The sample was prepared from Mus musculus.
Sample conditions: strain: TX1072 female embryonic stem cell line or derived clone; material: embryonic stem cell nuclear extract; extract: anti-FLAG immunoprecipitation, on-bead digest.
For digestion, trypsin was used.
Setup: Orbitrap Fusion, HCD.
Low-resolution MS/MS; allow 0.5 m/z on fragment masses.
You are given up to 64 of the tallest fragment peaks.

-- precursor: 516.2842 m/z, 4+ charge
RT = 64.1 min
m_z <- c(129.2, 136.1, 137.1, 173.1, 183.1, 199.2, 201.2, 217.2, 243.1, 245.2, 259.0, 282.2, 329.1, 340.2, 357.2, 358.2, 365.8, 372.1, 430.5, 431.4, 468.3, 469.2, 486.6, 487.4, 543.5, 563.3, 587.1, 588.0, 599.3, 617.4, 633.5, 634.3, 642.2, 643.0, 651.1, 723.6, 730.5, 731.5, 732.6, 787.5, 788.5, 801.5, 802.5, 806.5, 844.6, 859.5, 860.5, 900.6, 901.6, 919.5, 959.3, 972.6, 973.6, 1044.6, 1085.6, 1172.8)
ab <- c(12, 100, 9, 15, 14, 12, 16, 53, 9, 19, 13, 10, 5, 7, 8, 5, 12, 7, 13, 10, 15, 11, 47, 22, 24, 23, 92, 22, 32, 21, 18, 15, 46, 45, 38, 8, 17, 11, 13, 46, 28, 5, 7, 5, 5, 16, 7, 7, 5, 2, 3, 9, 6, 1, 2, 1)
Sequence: QVEELYQSLLELGEKRK
Assignment confidence: near certain
Modifications: none
Chemical formula: C91H152N24O30
Theoretical neutral mass: 2061.1106 Da
Bond coverage: 9 of 16
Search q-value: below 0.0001
Protein's organism: Mus musculus
Observed mass: 2061.108 Da
Residues the ladder does not order: Q1-E3, E4-L5, G13-K17
Labelled peaks:
ion	m/z
y5	617.4
y6 +L	730.5
y6^2	365.8
y7 +E	859.5
y7^2	430.5
y8 +L	972.6
y8^2	486.6
y9 +L	1085.6
y9^2	543.5
y10 +S	1172.8
y10^2	587.1
y11^2 +Q	651.1
y12^2 +Y	732.6
b3 +QVE	357.2
b5 +EL	599.3
y1-H2O	129.2
y14-H2O^2	844.6
b3-NH3	340.2
b4-H2O	468.3
a3	329.1
immonium Y	136.1
y7 iso1	860.5
y8 iso1	973.6